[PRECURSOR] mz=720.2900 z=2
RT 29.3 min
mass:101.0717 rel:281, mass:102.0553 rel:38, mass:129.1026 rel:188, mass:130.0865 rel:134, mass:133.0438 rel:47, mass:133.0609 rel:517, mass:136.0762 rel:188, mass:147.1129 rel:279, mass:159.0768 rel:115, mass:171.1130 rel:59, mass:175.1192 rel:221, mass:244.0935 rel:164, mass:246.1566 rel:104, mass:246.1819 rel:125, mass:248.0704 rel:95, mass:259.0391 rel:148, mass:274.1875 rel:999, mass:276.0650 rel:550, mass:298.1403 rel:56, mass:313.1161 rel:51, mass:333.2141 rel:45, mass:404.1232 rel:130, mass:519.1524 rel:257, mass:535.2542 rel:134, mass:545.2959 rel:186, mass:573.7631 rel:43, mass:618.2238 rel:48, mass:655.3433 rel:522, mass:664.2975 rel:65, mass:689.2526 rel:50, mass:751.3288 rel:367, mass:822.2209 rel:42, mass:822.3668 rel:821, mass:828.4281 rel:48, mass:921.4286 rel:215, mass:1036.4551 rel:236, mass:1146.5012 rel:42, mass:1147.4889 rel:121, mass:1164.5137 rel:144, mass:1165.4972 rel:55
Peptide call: DC[Carbamidomethyl]QDVASEC[Carbamidomethyl]EVK (secure, 99%)
Modifications: carbamidomethylation on C2 and carbamidomethylation on C9
Molecular formula: C55H90N16O25S2
Calculated mass: 1438.5704 Da
Intensity explained: 60%
Cleavages seen: 9 of 11
Taxon: Homo sapiens
Neutral mass: 1438.565 Da
Annotation:
mass:101.0717 rel:281 label:Imm-Q, mass:102.0553 rel:38 label:Imm-E, mass:129.1026 rel:188 label:y1-18, mass:130.0865 rel:134 label:y1-17, mass:133.0438 rel:47 label:Imm-C(cam), mass:133.0609 rel:517 label:n/a, mass:136.0762 rel:188 label:n/a, mass:147.1129 rel:279 label:y1, mass:159.0768 rel:115 label:AS internal, mass:171.1130 rel:59 label:VA internal, mass:175.1192 rel:221 label:n/a, mass:244.0935 rel:164 label:QD internal, mass:246.1566 rel:104 label:n/a, mass:246.1819 rel:125 label:y2, mass:248.0704 rel:95 label:a2, mass:259.0391 rel:148 label:n/a, mass:274.1875 rel:999 label:n/a, mass:276.0650 rel:550 label:b2, mass:298.1403 rel:56 label:n/a, mass:313.1161 rel:51 label:n/a, mass:333.2141 rel:45 label:n/a, mass:404.1232 rel:130 label:b3, mass:519.1524 rel:257 label:b4, mass:535.2542 rel:134 label:y4, mass:545.2959 rel:186 label:n/a, mass:573.7631 rel:43 label:y10-18(2+), mass:618.2238 rel:48 label:b5, mass:655.3433 rel:522 label:n/a, mass:664.2975 rel:65 label:y5, mass:689.2526 rel:50 label:b6, mass:751.3288 rel:367 label:y6, mass:822.2209 rel:42 label:n/a, mass:822.3668 rel:821 label:y7, mass:828.4281 rel:48 label:n/a, mass:921.4286 rel:215 label:y8, mass:1036.4551 rel:236 label:y9, mass:1146.5012 rel:42 label:y10-18, mass:1147.4889 rel:121 label:y10-17, mass:1164.5137 rel:144 label:y10, mass:1165.4972 rel:55 label:n/a

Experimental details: Species of origin: Homo sapiens. Experimental condition: material: erythroid cells differentiated from umbilical cord blood; fraction: SCX fraction 1; method: label-free, Q Exactive. Fragmentation by HCD.